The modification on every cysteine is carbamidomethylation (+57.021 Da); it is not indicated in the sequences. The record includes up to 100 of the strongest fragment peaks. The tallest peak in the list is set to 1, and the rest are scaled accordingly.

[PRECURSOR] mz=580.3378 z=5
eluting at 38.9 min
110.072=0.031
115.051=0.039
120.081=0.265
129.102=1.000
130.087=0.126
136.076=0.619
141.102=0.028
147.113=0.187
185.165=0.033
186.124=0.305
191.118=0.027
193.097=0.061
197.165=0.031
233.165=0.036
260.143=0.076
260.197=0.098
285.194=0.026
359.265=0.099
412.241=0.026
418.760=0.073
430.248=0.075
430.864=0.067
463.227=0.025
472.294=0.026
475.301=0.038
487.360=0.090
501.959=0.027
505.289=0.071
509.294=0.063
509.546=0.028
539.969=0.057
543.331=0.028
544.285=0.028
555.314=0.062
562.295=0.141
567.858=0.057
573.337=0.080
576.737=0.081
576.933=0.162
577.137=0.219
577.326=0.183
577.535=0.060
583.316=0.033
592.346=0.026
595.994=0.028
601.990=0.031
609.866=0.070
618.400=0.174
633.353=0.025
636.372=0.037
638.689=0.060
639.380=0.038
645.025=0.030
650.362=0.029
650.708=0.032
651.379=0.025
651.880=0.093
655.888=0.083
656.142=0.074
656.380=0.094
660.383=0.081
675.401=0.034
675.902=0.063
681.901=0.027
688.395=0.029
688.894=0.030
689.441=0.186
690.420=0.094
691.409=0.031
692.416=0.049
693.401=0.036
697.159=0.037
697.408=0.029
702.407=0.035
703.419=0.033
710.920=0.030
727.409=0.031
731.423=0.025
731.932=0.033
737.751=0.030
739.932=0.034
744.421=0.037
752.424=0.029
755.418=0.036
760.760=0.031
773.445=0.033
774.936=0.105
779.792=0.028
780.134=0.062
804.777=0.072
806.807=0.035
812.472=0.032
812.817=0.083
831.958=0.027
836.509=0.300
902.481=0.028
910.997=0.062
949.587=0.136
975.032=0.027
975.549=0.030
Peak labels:
115.051,b2
120.081,Imm-F
129.102,y1-H2O
130.087,y1-NH3
136.076,Imm-Y
147.113,y1
186.124,internal-GK
260.143,internal-MK
260.197,y2
285.194,internal-GKV
359.265,y3
418.760,y7^2
430.248,internal-AMKV
463.227,b5
472.294,internal-MKVL
475.301,y8^2
487.360,y4
544.285,b6-H2O
562.295,b6
567.858,y10^2
576.737,p-H2O^5
576.933,p-NH3^5
577.137,p-NH3^5 13C
609.866,y11-NH3^2
618.400,y5
650.362,b19^3
651.379,b12-H2O^2
651.880,b12-NH3^2
660.383,b12^2
675.401,y12^2
689.441,y6
760.760,b22^3
774.936,b15^2
812.472,y22^3
831.958,b16^2
836.509,y7
902.481,b18-NH3^2
910.997,b18^2
949.587,y8
975.032,b19^2
Ranked matches:
1. GGYGKVFQVRKVTGANTGKIFAMKVLK, probability 0.99
Formula: C133H221N37O33S
Calculated mass: 2896.6473 Da
Intensity explained: 66%
Backbone bonds with an ion: 16 of 26
Source protein: Ribosomal protein S6 kinase beta-1 (RPS6KB1, P23443)
Residues: 100-126
Observed mass: 2896.653 Da
Stretches of unproven order: Y3-K5, F7-V12, T13-A15

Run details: Material from Homo sapiens was analysed. Enzymatic digestion was performed using trypsin. The spectra were recorded with HCD fragmentation.